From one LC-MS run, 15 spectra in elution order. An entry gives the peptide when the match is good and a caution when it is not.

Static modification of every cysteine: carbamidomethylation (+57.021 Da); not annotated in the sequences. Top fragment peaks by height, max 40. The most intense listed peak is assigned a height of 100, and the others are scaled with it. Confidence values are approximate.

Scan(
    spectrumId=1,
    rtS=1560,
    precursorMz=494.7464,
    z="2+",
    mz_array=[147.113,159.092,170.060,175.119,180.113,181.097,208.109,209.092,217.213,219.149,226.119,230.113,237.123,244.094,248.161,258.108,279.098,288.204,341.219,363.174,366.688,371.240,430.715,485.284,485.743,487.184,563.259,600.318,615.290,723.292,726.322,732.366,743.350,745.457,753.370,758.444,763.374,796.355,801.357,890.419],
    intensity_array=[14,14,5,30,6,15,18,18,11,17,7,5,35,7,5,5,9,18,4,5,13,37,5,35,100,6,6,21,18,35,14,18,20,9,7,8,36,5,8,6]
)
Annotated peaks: y1 +R = 175.119, y3 +PV = 371.240, y4 +N = 485.284, y6 +YD = 763.374, y7(2+) +P = 430.715, b2 +QP = 226.119, b2-H2O = 208.109, b2-NH3 = 209.092, b4-NH3 = 487.184, precursor-H2O(2+) = 485.743, internal YD = 279.098
Proposed sequence: QPYDNPVR
Certainty: secure, 99%
Calculated monoisotopic mass: 987.4774 Da; Matched intensity: 46%; Taxon: Bos taurus

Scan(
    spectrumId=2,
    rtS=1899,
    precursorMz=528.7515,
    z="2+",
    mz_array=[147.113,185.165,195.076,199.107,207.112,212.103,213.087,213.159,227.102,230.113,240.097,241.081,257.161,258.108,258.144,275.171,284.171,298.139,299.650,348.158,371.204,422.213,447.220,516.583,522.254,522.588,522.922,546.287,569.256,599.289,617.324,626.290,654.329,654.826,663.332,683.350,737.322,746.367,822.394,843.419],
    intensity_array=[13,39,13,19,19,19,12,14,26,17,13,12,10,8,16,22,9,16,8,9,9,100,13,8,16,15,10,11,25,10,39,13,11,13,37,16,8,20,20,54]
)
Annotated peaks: y8 = 822.394, a2 = 207.112
Proposed sequence: SFSSASDLSR
Certainty: uncertain, 60%
Probable co-eluting peptide: LVPEAVGDQK [z=2] - y1 = 147.113, b2 = 213.159, y2 = 275.171, y4 = 447.220, y5 = 546.287, y6 = 617.324, y7 = 746.367, y8 = 843.419

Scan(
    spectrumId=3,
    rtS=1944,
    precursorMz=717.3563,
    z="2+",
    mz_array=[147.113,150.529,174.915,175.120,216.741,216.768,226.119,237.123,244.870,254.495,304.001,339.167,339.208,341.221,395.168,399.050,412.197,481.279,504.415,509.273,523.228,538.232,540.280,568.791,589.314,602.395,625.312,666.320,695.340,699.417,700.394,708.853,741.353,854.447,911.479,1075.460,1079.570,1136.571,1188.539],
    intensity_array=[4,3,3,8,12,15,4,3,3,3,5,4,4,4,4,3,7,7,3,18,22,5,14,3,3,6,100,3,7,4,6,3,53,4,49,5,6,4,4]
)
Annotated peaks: y1 +K = 147.113, y5 = 589.314, y9 = 911.479, b4 = 395.168, b5 +Q = 523.228, b11 = 1075.460, b11(2+) = 538.232, b12 +L = 1188.539, precursor-NH3(2+) = 708.853, internal GPA = 226.119
Proposed sequence: AGEHQPGPADDLVK
Certainty: probable, 90%
Calculated monoisotopic mass: 1432.6947 Da; Matched intensity: 25%; Taxon: Bos taurus

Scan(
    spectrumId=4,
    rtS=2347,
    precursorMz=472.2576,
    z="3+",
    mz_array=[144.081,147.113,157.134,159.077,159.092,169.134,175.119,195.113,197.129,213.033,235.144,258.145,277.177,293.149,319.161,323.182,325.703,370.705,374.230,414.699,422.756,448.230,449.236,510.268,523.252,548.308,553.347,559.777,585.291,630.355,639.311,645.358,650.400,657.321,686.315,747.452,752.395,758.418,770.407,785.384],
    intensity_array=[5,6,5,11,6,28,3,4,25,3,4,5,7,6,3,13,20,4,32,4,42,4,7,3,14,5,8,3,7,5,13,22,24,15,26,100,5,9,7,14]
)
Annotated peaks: y1 +K = 147.113, y4 +NTS = 449.236, y5 +V = 548.308, y6 +P = 645.358, y6(2+) = 323.182, b5 = 657.321, b6 +L = 770.407, b4-H2O = 510.268, b5-H2O = 639.311, b6-H2O = 752.395
Proposed sequence: EIREELPVNTSK
Certainty: probable, 90%
Calculated monoisotopic mass: 1413.7464 Da; Matched intensity: 19%; Taxon: Bos taurus
Probable co-eluting peptide: SAVYGFGDK [z=2] - b2 = 159.077, b3 = 258.145, y3 = 319.161, y5 = 523.252, y6 = 686.315, y7 = 785.384

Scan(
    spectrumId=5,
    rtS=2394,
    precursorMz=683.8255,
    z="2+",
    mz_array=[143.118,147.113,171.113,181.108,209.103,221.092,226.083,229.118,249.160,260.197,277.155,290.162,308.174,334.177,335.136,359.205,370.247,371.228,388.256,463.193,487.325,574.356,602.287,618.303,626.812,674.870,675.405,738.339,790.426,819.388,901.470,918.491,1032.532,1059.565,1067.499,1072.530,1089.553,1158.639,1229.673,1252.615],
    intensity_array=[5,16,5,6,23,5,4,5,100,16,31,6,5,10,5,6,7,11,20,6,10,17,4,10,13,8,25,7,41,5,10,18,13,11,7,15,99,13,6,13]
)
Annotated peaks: y3 +SPR = 359.205, y9 = 1067.499, b2 +AV = 171.113, a2 = 143.118
Proposed sequence: AVENYCASISPR
Certainty: probable, 90%
Calculated monoisotopic mass: 1365.6347 Da; Matched intensity: 3%; Taxon: Bos taurus
Probable co-eluting peptide: IYGNQDTSVQLK [z=2] - y1 = 147.113, y2 = 260.197, b2 = 277.155, b3 = 334.177, y3 = 388.256, y4 = 487.325, y5 = 574.356, y6 = 675.405, y7 = 790.426, y8 = 918.491, y9 = 1032.532, y10 = 1089.553, y11 = 1252.615

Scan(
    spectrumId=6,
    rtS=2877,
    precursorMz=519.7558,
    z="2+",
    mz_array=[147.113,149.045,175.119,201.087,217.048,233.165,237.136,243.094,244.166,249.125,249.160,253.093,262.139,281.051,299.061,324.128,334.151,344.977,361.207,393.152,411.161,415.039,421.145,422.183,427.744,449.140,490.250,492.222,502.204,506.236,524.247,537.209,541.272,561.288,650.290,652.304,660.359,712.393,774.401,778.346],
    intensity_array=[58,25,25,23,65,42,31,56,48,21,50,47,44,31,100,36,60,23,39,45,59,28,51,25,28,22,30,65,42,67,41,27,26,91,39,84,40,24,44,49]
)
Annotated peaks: y1 +R = 175.119, y3 +SC = 422.183, y4 +D = 537.209, y5 +I = 650.290, y6 +Q = 778.346, a2 = 233.165
Proposed sequence: FLQIDSCR
Certainty: probable, 90%
Calculated monoisotopic mass: 1037.4964 Da; Matched intensity: 12%; Taxon: Bos taurus

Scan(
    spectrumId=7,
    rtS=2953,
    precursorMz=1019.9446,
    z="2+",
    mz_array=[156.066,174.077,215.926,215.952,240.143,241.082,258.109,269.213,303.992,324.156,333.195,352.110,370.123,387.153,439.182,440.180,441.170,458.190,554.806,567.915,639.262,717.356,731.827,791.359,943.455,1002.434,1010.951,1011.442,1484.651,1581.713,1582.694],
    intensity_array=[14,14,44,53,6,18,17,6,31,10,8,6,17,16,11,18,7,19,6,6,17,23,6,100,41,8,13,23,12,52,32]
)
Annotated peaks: y2 +WK = 333.195, y6 = 717.356, y8 +PE = 943.455, y13 = 1484.651, y14 +P = 1581.713, y14(2+) = 791.359, b2 +QE = 258.109, b3 +E = 387.153, b4 +A = 458.190, b2-NH3 = 241.082, b3-NH3 = 370.123, b4-H2O = 440.180, precursor-H2O(2+) = 1010.951, precursor-NH3(2+) = 1011.442, internal PPE = 324.156, internal PPED = 439.182, internal PPEDAE = 639.262
Proposed sequence: QEEAPPEDAEPEPSEAWK
Certainty: probable, 90%
Calculated monoisotopic mass: 2037.8803 Da; Matched intensity: 63%; Taxon: Bos taurus

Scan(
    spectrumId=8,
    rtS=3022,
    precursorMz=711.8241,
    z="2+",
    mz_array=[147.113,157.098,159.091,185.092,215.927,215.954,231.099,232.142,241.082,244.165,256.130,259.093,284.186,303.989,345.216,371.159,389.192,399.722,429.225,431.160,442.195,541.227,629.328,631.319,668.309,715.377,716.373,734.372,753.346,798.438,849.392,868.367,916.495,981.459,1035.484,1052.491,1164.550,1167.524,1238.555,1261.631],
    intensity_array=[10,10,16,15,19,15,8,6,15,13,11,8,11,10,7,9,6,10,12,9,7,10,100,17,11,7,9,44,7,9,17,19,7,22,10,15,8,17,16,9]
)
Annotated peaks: y1 +K = 147.113, y6 = 753.346, y7 +D = 868.367, y8 +L = 981.459, y9 +A = 1052.491, y10 +D = 1167.524, y11 +A = 1238.555, y12(2+) +P = 668.309, b2 +SP = 185.092, b3 +A = 256.130, b4 +D = 371.159, b5 +A = 442.195, a2 = 157.098
Proposed sequence: SPADALDDENTFK
Certainty: secure, 99%
Calculated monoisotopic mass: 1421.6311 Da; Matched intensity: 29%; Taxon: Bos taurus

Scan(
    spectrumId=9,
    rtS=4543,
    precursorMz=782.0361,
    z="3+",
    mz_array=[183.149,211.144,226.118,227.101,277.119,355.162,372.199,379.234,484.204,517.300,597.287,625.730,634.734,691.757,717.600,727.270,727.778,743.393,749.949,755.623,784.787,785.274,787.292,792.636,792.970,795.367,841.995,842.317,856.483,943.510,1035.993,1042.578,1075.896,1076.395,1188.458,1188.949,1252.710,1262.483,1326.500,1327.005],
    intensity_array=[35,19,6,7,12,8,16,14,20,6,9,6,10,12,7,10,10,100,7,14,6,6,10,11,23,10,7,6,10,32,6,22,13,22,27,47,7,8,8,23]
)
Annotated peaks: y18(2+) = 1035.993
Proposed sequence: ICDEQEQALQEMGLHLSQSK
Certainty: uncertain, 60%

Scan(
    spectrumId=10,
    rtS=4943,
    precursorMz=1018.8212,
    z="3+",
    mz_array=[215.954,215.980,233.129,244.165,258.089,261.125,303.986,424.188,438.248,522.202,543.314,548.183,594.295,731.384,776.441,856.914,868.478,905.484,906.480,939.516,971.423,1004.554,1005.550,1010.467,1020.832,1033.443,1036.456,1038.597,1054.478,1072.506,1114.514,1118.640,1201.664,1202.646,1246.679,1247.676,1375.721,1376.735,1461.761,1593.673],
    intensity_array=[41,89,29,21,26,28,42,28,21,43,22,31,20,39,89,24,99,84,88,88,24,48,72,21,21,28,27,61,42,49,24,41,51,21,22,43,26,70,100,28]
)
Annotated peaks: y5 = 543.314, y8 +PEV = 868.478, y9 +A = 939.516, y13 = 1461.761, y13(2+) = 731.384, b14 = 1593.673, b10-H2O = 1054.478, internal PYY = 424.188, internal TPCY = 522.202, internal PYYVA = 594.295
Proposed sequence: ETTSHNSLTTPCYTPYYVAPEVLGPEK
Certainty: probable, 90%
Calculated monoisotopic mass: 3053.4328 Da; Matched intensity: 29%; Taxon: Bos taurus
Probable co-eluting peptide: DTSEDIEELVEPVAAHGPK [z=2] - y2 = 244.165, y4 = 438.248, b5 = 548.183, y8 = 776.441, y9 = 905.484, y10 = 1004.554, y12 = 1246.679, y13 = 1375.721

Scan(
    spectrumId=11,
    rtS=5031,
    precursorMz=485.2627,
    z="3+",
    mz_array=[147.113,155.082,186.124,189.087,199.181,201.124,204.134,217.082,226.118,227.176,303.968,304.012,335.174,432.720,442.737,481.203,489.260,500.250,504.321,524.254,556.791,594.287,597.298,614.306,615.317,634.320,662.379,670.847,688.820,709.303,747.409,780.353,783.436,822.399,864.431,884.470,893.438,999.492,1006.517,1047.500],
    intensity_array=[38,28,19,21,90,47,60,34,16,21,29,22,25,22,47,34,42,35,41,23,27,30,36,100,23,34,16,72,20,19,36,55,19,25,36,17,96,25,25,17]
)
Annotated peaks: y1 +K = 147.113, y2 +G = 204.134, y3 +M = 335.174, y6 +DLA = 634.320, y7 +I = 747.409, y8 +H = 884.470, y8(2+) = 442.737, y9 +D = 999.492, y9(2+) = 500.250, y10(2+) +I = 556.791, y11(2+) +D = 614.306, y12(2+) +L = 670.847, b2 +IL = 227.176, y2-H2O = 186.124, a2 = 199.181, internal DIDH = 481.203
Proposed sequence: ILDIDHIDLAMGK
Certainty: secure, 99%
Calculated monoisotopic mass: 1452.7647 Da; Matched intensity: 48%

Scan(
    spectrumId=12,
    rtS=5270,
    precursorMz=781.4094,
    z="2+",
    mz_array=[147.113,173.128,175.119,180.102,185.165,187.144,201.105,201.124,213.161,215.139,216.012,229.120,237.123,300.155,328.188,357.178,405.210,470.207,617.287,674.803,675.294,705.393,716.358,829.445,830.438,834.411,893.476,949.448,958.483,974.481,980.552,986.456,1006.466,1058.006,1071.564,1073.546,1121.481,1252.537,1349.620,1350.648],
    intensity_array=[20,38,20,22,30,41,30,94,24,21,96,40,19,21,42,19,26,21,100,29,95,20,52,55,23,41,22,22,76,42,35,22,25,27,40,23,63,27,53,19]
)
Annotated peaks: y1 +R = 175.119, y3 +TE = 405.210, y5 +PD = 617.287, y6 +V = 716.358, y7 +I = 829.445, y8 +E = 958.483, y9 +L = 1071.564, b2 +LV = 213.161, b3 +D = 328.188, a2 = 185.165
Proposed sequence: LVDYLEIVPDTER
Certainty: secure, 99%
Calculated monoisotopic mass: 1560.8035 Da; Matched intensity: 30%; Taxon: Bos taurus

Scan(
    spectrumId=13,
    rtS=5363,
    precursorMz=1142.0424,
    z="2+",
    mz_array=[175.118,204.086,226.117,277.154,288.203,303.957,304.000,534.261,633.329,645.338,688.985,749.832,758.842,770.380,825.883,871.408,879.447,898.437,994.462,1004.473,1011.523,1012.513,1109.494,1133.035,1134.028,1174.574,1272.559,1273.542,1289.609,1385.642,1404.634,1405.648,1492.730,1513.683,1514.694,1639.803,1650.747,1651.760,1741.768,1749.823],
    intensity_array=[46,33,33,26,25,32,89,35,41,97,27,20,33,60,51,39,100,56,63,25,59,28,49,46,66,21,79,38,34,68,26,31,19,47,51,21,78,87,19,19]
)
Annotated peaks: y1 +R = 175.118, y2 +I = 288.203, y5 +PME = 645.338, y7 +SF = 879.447, y8 +D = 994.462, y9 +D = 1109.494, y10 +Y = 1272.559, y11 +L = 1385.642, y12 +Q = 1513.683, y13 +H = 1650.747, y13(2+) = 825.883, y14 +V = 1749.823, b2 +YL = 277.154, b4 +EQ = 534.261, b5 +V = 633.329, b6 +H = 770.380, b7 +Q = 898.437, b8 +L = 1011.523, b9 +Y = 1174.574, b10 +D = 1289.609, b11 +D = 1404.634, precursor-H2O(2+) = 1133.035, b11+i = 1405.648, y12+i = 1514.694, y13+i = 1651.760
Proposed sequence: YLEQVHQLYDDSFPMEIR
Certainty: secure, 99%
Calculated monoisotopic mass: 2282.0678 Da; Matched intensity: 71%; Taxon: Bos taurus

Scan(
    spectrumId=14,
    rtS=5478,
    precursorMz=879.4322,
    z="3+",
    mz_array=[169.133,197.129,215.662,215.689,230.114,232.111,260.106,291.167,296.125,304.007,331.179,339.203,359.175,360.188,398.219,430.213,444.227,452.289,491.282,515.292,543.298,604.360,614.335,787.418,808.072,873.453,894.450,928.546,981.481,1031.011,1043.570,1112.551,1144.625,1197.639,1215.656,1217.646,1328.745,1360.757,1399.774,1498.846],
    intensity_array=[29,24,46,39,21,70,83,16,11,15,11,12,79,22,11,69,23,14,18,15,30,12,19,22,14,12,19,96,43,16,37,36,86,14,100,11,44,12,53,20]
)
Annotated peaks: y16(2+) = 894.450, y18(2+) +SS = 981.481, y19(2+) +V = 1031.011, y20(2+) +Y = 1112.551, b3-H2O = 296.125
Proposed sequence: DTPVYVSSPTWENHNGVFIAAGFK
Certainty: uncertain, 60%
Probable co-eluting peptide: CVVALATDPNILSLSGK [z=2] - b2 = 260.106, y3 = 291.167, b3 = 359.175, b4 = 430.213, y5 = 491.282, b5 = 543.298, b6 = 614.335, y9 = 928.546, y10 = 1043.570, y11 = 1144.625, y12 = 1215.656, y13 = 1328.745, y14 = 1399.774, y15 = 1498.846

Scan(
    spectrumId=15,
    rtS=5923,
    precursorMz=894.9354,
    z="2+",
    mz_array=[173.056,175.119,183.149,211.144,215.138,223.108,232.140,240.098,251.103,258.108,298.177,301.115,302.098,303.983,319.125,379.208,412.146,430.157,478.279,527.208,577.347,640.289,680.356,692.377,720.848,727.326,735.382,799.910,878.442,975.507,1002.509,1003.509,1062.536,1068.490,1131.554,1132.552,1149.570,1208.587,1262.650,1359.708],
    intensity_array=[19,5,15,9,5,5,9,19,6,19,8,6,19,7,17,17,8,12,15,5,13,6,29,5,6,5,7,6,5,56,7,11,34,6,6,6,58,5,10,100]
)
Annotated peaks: y1 +R = 175.119, y2 +G = 232.140, y3 +F = 379.208, y4 +V = 478.279, y5 +V = 577.347, y6 +D = 692.377, y8 +PW = 975.507, y9 +S = 1062.536, y10 +S = 1149.570, y11 +I = 1262.650, y12 +P = 1359.708, y12(2+) = 680.356, b2 +GD = 173.056, b3 +E = 302.098, b4 +Q = 430.157, b5 +P = 527.208, b6 +I = 640.289, b7 +S = 727.326, y10-H2O = 1131.554, y13-H2O(2+) = 735.382, b4-H2O = 412.146, internal PI-CO = 183.149, internal PI = 211.144, internal EQ-H2O = 240.098, internal EQ = 258.108, internal PIS = 298.177, y10-H2O+i = 1132.552
Proposed sequence: GDEQPISSPWDVVFGR
Certainty: secure, 99%
Calculated monoisotopic mass: 1787.8479 Da; Matched intensity: 85%; Taxon: Bos taurus

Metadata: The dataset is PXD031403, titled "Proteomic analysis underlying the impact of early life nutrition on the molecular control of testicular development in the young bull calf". The sample originates from Bos taurus. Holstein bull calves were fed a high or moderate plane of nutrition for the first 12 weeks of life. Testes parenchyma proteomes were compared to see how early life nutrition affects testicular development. Sample details: material: testes parenchyma. For digestion, trypsin was used. Note that the data were acquired on Q Exactive with HCD fragmentation.